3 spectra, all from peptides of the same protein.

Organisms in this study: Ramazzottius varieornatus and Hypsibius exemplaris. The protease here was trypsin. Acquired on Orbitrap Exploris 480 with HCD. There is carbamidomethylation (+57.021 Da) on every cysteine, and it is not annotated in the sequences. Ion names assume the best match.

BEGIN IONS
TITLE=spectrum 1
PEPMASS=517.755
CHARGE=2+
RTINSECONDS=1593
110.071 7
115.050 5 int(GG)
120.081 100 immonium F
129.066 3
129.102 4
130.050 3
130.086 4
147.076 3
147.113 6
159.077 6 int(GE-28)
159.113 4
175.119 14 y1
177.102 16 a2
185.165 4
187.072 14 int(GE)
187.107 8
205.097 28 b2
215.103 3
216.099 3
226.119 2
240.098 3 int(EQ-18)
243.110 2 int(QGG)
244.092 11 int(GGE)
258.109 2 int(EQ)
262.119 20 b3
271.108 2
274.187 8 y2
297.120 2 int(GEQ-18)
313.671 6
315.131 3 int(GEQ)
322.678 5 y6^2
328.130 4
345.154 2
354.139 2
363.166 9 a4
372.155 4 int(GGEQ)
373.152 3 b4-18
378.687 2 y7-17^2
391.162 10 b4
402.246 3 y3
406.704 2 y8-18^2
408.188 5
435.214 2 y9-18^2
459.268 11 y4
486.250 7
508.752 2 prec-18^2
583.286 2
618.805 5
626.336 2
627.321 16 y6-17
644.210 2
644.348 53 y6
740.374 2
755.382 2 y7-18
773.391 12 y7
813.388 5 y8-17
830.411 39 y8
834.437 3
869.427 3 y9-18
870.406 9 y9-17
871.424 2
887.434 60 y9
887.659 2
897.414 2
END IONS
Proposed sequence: FGGEQGGQVR [high]

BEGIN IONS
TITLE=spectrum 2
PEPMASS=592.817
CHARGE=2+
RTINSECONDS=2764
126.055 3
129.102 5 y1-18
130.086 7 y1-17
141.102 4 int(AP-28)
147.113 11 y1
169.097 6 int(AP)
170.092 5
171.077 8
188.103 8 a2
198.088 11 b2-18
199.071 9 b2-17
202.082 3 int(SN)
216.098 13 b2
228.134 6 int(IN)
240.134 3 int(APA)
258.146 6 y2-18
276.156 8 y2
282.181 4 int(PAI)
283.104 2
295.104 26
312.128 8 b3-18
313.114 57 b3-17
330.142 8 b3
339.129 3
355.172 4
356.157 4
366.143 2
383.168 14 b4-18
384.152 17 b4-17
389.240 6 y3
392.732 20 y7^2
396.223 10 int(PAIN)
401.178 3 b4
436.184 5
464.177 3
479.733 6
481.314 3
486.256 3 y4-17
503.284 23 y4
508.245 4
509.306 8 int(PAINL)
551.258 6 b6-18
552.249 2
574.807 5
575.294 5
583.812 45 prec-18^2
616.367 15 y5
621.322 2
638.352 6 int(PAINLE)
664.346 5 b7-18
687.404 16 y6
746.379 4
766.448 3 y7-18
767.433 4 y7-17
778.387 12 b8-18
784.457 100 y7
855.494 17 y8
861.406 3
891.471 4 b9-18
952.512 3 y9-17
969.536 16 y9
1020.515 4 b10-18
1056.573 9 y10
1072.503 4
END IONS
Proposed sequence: QSNAPAINLEK [high]

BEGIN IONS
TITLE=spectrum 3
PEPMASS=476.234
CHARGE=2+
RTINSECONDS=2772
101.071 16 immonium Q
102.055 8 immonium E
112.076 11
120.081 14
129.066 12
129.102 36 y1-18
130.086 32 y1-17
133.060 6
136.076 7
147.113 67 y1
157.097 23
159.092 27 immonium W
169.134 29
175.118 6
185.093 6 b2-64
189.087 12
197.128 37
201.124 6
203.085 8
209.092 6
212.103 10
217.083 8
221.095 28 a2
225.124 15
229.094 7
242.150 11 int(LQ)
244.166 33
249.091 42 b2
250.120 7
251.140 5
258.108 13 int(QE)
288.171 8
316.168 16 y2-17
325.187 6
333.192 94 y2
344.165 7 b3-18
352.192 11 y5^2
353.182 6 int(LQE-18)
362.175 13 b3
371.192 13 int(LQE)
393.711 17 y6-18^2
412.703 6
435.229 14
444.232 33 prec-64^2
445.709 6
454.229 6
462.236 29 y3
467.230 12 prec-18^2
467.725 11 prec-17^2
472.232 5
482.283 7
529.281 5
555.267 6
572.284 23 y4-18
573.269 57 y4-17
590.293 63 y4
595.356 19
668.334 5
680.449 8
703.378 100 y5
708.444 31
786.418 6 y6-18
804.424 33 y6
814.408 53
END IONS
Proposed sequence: M[Oxidation]TLQEWK [high]

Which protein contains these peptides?
Hyaluronan/mRNA-binding protein domain-containing protein (RvY_11063-1, A0A1D1VHB1, Ramazzottius varieornatus).

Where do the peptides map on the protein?
FGGEQGGQVR (224-233), MTLQEWK (412-418), QSNAPAINLEK (582-592).

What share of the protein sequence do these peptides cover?
Covered: 28 of 618 residues = 5%.